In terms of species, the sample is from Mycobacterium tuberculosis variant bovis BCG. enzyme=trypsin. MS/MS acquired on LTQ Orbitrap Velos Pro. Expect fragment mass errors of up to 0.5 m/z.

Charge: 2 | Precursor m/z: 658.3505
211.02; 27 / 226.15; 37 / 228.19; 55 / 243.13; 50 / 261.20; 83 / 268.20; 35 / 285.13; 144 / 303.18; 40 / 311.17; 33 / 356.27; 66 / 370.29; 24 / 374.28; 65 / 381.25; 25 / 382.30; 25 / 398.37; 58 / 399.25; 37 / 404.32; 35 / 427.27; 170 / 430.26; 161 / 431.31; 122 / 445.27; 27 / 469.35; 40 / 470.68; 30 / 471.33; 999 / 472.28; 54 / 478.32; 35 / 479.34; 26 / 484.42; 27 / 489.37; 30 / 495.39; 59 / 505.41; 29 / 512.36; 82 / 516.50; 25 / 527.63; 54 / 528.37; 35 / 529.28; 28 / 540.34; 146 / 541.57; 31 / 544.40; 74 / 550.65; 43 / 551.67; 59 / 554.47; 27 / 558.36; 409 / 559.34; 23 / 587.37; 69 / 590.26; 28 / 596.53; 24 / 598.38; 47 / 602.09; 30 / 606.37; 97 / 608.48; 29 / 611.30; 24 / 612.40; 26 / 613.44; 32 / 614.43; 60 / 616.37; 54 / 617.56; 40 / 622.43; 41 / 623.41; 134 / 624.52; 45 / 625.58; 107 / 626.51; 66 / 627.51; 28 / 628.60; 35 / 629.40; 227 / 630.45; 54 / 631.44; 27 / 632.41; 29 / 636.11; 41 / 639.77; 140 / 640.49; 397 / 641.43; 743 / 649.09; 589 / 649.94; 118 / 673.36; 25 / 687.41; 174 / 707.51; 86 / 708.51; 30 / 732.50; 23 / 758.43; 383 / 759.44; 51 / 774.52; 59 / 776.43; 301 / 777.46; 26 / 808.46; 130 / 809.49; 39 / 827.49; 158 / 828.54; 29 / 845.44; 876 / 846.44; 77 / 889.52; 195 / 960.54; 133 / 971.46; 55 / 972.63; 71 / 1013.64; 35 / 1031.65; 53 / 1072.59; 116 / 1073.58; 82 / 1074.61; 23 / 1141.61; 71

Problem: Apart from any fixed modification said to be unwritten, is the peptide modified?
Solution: Yes. Mods: oxidation on M8.

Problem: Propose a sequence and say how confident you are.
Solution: AAAAAAIM(ox)ASPAQR, probability 0.90

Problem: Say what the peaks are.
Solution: b(4) at 285.13, y(2) at 303.18, y(3) at 374.28, b(6) at 427.27, y(4) at 471.33, y(4) 13C at 472.28, a(7) at 512.36, b(7) at 540.34, y(5) at 558.36, y(5) 13C at 559.34, y(6)-NH3 at 612.40, y(6) at 629.40, y(6) 13C at 630.45, precursor-H2O^2 at 649.09, b(8) at 687.41, b(9) at 758.43, y(7) at 776.43, y(7) 13C at 777.46, b(10)-H2O at 827.49, b(10)-H2O 13C at 828.54, b(10) at 845.44, b(10) 13C at 846.44, y(8) at 889.52, y(9) at 960.54, y(10) at 1031.65, b(13) at 1141.61

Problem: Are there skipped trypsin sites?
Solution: No.